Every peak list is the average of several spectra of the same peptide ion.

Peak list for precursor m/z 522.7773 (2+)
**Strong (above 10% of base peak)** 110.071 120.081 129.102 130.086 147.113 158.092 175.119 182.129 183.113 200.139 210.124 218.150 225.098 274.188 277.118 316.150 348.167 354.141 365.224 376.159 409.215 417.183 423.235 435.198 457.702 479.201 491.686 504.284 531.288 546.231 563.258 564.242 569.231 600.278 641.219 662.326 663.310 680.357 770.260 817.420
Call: QVHSEVFAK
Confidence: very strong
Also possible: n/a
PTMs: none; Chemical formula: C47H73N13O14; Theoretical neutral mass: 1043.5400 Da; Intensity explained: 61%; Cleavages seen: 3 of 8; Organism: Escherichia coli; Order not fixed by the main ion series: Q1-V2, H3-F7
Annotated peaks: immonium H 110.071; immonium F 120.081; y1-18 129.102; y1-17 130.086; y1 147.113; a2 200.139; b2-18 210.124; y2 218.150; internal-HS 225.098; internal-SEV 316.150; b3-17 348.167; internal-HSE 354.141; y7(2+) 409.215; b4-17 435.198; b5-18 563.258; b5-17 564.242; b6-18 662.326; b6-17 663.310; y7 817.420

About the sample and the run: Source species: Escherichia coli. Spectra were acquired by HCD fragmentation.